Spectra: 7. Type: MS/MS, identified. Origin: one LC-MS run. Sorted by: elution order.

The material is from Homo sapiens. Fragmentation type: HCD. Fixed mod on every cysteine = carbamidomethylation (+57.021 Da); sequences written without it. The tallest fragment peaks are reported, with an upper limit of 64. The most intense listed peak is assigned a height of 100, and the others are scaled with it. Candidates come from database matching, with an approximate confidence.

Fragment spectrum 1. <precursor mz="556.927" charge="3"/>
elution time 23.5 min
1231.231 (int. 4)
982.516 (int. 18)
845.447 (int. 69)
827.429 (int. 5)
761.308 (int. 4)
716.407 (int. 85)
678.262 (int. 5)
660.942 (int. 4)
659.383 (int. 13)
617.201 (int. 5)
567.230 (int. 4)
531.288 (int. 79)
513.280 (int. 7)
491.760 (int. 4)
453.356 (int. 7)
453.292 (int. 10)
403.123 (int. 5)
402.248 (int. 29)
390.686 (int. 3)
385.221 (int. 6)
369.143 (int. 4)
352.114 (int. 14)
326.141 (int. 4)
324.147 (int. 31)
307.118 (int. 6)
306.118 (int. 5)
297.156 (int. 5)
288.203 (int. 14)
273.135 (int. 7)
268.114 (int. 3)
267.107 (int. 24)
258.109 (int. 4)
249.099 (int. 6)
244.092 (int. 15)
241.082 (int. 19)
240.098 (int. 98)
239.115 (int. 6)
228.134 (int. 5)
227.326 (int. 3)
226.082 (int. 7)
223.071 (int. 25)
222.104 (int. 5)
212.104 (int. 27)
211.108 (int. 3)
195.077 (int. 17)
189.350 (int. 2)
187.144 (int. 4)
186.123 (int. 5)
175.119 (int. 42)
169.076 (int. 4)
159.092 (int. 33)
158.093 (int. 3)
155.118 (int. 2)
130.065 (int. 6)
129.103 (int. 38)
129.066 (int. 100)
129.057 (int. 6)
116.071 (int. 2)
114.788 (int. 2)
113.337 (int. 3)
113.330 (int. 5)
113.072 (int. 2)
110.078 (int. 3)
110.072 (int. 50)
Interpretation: EQENWHEGKENIR
Confidence: 99%
Chemical formula: C70H105N23O25 | Measured neutral mass: 1667.759 Da | Residues the ladder does not order: E1-Q2, E3-W5
Fragment matches:
| m/z | ion |
|---|---|
| 175.119 | y1 |
| 288.203 | y2 |
| 402.248 | y3 |
| 531.288 | y4 |
| 659.383 | y5 |
| 716.407 | y6 |
| 845.447 | y7 |
| 982.516 | y8 |
| 491.760 | y8++ |
| 258.109 | b2 |
| 158.093 | y1-NH3 |
| 385.221 | y3-NH3 |
| 513.280 | y4-H2O |
| 827.429 | y7-H2O |
| 240.098 | b2-H2O |
| 241.082 | b2-NH3 |
| 369.143 | b3-H2O |
| 186.123 | internal GK |
| 226.082 | internal EN-H2O |
| 228.134 | internal NI |
| 239.115 | internal HE-CO |
| 244.092 | internal EN |
| 249.099 | internal HE-H2O |
| 267.107 | internal HE |
| 324.147 | internal WH |
| 567.230 | internal ENWH |
| 110.072 | imm H |
| 159.092 | imm W |

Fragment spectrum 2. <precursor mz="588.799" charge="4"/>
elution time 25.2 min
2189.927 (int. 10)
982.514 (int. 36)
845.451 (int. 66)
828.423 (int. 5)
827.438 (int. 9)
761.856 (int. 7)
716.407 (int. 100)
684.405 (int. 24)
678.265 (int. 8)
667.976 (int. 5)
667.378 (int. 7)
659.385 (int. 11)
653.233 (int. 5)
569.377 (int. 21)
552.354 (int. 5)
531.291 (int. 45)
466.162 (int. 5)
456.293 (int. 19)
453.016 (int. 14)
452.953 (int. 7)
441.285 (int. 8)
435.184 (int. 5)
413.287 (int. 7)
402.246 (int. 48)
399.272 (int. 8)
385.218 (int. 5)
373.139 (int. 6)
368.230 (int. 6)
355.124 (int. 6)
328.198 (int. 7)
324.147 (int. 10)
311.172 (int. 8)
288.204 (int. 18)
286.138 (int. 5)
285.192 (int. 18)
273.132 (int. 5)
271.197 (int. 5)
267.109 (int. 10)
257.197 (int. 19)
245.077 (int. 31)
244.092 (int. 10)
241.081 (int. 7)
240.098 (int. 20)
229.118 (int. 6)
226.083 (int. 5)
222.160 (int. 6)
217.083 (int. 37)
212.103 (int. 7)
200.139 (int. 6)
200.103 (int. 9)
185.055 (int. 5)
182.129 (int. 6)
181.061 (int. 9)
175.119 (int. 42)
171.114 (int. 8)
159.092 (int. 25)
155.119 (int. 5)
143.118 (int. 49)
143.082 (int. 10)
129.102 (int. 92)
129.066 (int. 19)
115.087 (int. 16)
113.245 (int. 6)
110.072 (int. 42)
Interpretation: KKAAGIDEQENWHEGKENIR
Confidence: 99%
Chemical formula: C100H158N32O34 | Measured neutral mass: 2351.167 Da | Residues the ladder does not order: E8-W12
Fragment matches:
| m/z | ion |
|---|---|
| 175.119 | y1 |
| 288.204 | y2 |
| 402.246 | y3 |
| 531.291 | y4 |
| 659.385 | y5 |
| 716.407 | y6 |
| 845.451 | y7 |
| 982.514 | y8 |
| 257.197 | b2 |
| 129.102 | b2++ |
| 399.272 | b4 |
| 200.139 | b4++ |
| 456.293 | b5 |
| 569.377 | b6 |
| 285.192 | b6++ |
| 684.405 | b7 |
| 385.218 | y3-NH3 |
| 827.438 | y7-H2O |
| 828.423 | y7-NH3 |
| 761.856 | y12-NH3++ |
| 552.354 | b6-NH3 |
| 667.378 | b7-NH3 |
| 115.087 | internal AA-CO |
| 129.066 | internal AG |
| 143.082 | internal AA |
| 143.118 | internal GI-CO |
| 171.114 | internal GI |
| 200.103 | internal AAG |
| 217.083 | internal DE-CO |
| 226.083 | internal EN-H2O |
| 229.118 | internal ID |
| 244.092 | internal EN |
| 245.077 | internal DE |
| 267.109 | internal HE |
| 286.138 | internal GID |
| 324.147 | internal WH |
| 328.198 | internal KAAG |
| 355.124 | internal DEQ-H2O |
| 373.139 | internal DEQ |
| 110.072 | imm H |
| 159.092 | imm W |

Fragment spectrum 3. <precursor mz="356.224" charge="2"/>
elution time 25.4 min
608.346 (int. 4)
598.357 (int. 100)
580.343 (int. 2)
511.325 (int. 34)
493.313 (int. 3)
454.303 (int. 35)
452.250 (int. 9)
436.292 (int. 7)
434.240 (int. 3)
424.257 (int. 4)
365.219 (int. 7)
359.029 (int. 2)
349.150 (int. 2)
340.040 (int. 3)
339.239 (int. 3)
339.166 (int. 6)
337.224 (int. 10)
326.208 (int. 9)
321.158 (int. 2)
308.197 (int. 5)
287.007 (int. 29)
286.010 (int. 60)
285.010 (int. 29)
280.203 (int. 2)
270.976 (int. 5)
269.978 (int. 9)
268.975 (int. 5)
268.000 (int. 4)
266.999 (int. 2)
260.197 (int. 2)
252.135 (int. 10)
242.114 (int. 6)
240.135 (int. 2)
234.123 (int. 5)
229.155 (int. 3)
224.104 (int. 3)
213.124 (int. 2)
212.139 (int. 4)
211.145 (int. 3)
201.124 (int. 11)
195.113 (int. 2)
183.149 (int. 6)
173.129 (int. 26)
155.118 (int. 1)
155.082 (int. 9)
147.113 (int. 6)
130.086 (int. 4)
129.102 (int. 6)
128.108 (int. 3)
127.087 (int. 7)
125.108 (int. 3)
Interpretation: ISGPPLK
Confidence: 99%
Chemical formula: C33H58N8O9 | Measured neutral mass: 710.433 Da | Residues the ladder does not order: none
Fragment matches:
| m/z | ion |
|---|---|
| 147.113 | y1 |
| 260.197 | y2 |
| 454.303 | y4 |
| 511.325 | y5 |
| 598.357 | y6 |
| 201.124 | b2 |
| 452.250 | b5 |
| 129.102 | y1-H2O |
| 130.086 | y1-NH3 |
| 339.239 | y3-H2O |
| 436.292 | y4-H2O |
| 580.343 | y6-H2O |
| 240.135 | b3-H2O |
| 434.240 | b5-H2O |
| 173.129 | a2 |
| 424.257 | a5 |
| 127.087 | internal GP-CO |
| 155.082 | internal GP |
| 183.149 | internal PL-CO |
| 195.113 | internal PP |
| 211.145 | internal PL |
| 224.104 | internal SGP-H2O |
| 242.114 | internal SGP |
| 252.135 | internal GPP |
| 308.197 | internal PPL |
| 339.166 | internal SGPP |
| 365.219 | internal GPPL |

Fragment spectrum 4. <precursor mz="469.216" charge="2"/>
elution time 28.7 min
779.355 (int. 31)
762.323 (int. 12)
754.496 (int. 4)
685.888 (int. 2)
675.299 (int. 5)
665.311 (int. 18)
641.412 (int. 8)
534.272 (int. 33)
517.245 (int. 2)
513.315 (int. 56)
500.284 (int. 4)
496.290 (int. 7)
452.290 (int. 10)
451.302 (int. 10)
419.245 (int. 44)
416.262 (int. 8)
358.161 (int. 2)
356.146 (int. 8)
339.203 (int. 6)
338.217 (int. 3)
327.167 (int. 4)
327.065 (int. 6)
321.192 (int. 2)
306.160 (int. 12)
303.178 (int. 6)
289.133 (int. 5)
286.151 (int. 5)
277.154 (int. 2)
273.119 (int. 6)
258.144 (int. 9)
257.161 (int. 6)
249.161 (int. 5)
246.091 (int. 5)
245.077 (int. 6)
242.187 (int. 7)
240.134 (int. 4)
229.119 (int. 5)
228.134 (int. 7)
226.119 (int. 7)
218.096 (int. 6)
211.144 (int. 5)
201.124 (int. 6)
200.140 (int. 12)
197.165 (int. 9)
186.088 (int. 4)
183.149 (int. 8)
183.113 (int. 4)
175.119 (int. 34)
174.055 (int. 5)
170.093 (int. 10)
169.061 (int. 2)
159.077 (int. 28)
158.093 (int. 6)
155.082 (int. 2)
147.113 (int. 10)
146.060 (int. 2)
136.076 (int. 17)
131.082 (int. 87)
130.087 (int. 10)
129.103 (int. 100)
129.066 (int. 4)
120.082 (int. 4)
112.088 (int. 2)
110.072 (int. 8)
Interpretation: SANMDLMR
Confidence: 99%
Chemical formula: C36H64N12O13S2 | Measured neutral mass: 936.417 Da | Residues the ladder does not order: S1-A2
Fragment matches:
| m/z | ion |
|---|---|
| 175.119 | y1 |
| 306.160 | y2 |
| 419.245 | y3 |
| 534.272 | y4 |
| 665.311 | y5 |
| 779.355 | y6 |
| 159.077 | b2 |
| 273.119 | b3 |
| 158.093 | y1-NH3 |
| 289.133 | y2-NH3 |
| 517.245 | y4-NH3 |
| 762.323 | y6-NH3 |
| 131.082 | a2 |
| 186.088 | internal AN |
| 201.124 | internal DL-CO |
| 218.096 | internal NM-CO |
| 229.119 | internal DL |
| 246.091 | internal NM |
| 112.088 | imm R-NH3 |

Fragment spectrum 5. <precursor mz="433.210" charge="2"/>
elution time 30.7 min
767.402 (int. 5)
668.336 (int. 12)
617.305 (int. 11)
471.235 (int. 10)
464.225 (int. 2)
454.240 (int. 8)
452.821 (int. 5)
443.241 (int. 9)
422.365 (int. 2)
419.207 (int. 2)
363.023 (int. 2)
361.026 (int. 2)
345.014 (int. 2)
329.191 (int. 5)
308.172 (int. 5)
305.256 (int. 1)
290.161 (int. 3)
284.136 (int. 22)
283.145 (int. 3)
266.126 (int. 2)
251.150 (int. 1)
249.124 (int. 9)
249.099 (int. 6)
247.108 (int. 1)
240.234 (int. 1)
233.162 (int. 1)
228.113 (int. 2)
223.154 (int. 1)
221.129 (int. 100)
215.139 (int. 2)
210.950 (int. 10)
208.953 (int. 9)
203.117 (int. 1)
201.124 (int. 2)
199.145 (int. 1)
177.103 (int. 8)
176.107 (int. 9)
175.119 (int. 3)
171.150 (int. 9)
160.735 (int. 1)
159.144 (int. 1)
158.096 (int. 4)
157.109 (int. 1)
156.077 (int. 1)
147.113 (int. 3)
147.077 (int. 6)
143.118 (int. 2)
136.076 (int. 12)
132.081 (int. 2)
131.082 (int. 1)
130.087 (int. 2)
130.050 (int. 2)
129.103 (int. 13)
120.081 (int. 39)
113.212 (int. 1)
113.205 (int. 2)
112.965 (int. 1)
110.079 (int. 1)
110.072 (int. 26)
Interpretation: TFYGLHQ
Confidence: 85%
Chemical formula: C41H56N10O11 | Measured neutral mass: 864.405 Da | Residues the ladder does not order: T1-F2, G4-L5
Fragment matches:
| m/z | ion |
|---|---|
| 147.077 | y1 |
| 284.136 | y2 |
| 454.240 | y4 |
| 617.305 | y5 |
| 249.124 | b2 |
| 130.050 | y1-NH3 |
| 266.126 | y2-H2O |
| 221.129 | a2 |
| 223.154 | internal LH-CO |
| 251.150 | internal LH |
| 308.172 | internal GLH |
| 471.235 | internal YGLH |
| 110.072 | imm H |
| 120.081 | imm F |
| 136.076 | imm Y |

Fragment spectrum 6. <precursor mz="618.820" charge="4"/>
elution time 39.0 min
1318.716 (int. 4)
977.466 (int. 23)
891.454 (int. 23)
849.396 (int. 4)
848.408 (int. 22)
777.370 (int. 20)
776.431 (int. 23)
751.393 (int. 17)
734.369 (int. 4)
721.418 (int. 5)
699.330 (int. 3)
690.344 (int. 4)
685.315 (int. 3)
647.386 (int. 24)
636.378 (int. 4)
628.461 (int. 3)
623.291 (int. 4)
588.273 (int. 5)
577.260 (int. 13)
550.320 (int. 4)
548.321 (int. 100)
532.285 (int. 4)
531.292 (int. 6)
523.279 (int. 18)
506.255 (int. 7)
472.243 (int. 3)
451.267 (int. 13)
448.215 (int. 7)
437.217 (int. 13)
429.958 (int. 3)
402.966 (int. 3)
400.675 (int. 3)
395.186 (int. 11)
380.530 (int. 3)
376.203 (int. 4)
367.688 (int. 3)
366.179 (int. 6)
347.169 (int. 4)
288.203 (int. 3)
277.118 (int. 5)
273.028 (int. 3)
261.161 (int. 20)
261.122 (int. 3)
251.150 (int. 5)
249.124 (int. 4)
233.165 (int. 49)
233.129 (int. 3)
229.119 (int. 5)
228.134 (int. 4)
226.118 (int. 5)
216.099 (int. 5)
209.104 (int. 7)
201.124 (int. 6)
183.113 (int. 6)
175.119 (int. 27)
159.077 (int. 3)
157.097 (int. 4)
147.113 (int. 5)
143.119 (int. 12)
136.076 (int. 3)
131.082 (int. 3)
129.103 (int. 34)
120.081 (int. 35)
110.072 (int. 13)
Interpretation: KWAHLDIAGVM(+15.99)TNKDEVPYLR
Confidence: 90%
Chemical formula: C111H174N30O32S | Measured neutral mass: 2471.251 Da | Residues the ladder does not order: K1-H4, L5-D6, I7-K14
Fragment matches:
| m/z | ion |
|---|---|
| 175.119 | y1 |
| 288.203 | y2 |
| 451.267 | y3 |
| 548.321 | y4 |
| 647.386 | y5 |
| 776.431 | y6 |
| 891.454 | y7 |
| 523.279 | b4 |
| 751.393 | b6 |
| 376.203 | b6++ |
| 531.292 | y4-NH3 |
| 506.255 | b4-NH3 |
| 734.369 | b6-NH3 |
| 367.688 | b6-NH3++ |
| 129.103 | internal GV-CO |
| 157.097 | internal GV |
| 201.124 | internal LD-CO |
| 209.104 | internal AH |
| 216.099 | internal TN |
| 228.134 | internal AGV |
| 229.119 | internal LD |
| 233.129 | internal PY-CO |
| 251.150 | internal HL |
| 261.122 | internal PY |
| 366.179 | internal HLD |
| 395.186 | internal WAH |
| 437.217 | internal AHLD |
| 472.243 | internal KDEV |
| 110.072 | imm H |
| 136.076 | imm Y |
Probable second peptide in the scan: LFEASIETGDR, 2+, precursor 619.31. Ions: b2 261.161, y3 347.169, y4 448.215, y5 577.260, y6 690.344, y7 777.370, y8 848.408

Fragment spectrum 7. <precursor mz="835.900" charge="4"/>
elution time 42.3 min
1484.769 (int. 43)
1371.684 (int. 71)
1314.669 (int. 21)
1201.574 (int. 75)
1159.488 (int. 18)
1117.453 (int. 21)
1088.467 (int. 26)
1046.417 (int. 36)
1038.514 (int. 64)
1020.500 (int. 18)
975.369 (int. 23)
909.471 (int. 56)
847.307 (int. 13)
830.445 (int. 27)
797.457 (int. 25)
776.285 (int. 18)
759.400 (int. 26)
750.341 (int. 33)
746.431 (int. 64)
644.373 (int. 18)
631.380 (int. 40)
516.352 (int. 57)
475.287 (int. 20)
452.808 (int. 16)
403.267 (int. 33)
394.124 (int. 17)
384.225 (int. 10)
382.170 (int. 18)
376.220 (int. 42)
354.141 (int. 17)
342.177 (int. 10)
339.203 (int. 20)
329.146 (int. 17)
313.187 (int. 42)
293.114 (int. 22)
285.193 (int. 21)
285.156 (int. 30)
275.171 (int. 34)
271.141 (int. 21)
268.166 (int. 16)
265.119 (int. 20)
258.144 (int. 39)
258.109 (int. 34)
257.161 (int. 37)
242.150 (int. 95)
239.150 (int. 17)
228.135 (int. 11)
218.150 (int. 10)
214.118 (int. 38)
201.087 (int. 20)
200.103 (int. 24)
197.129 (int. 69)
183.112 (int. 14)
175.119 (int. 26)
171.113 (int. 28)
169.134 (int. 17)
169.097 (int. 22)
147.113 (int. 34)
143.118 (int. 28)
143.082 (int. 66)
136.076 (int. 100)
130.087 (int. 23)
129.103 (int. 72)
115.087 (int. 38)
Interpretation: (+42.01)-SSVEVDPCGDAQAAAEGAVLGLYEYDDLKQK
Confidence: 90%
Chemical formula: C143H222N36O54S | Measured neutral mass: 3339.571 Da | Residues the ladder does not order: S1-V19, Y25-D26
Fragment matches:
| m/z | ion |
|---|---|
| 147.113 | y1 |
| 275.171 | y2 |
| 403.267 | y3 |
| 516.352 | y4 |
| 631.380 | y5 |
| 909.471 | y7 |
| 1038.514 | y8 |
| 1201.574 | y9 |
| 1314.669 | y10 |
| 1371.684 | y11 |
| 1484.769 | y12 |
| 129.103 | y1-H2O |
| 130.087 | y1-NH3 |
| 257.161 | y2-H2O |
| 258.144 | y2-NH3 |
| 1020.500 | y8-H2O |
| 214.118 | internal AAA |
| 228.135 | internal GAV |
| 258.109 | internal AEG |
| 271.141 | internal AQA |
| 329.146 | internal AAEG |
| 342.177 | internal AQAA |
| 394.124 | internal YDD |
| 136.076 | imm Y |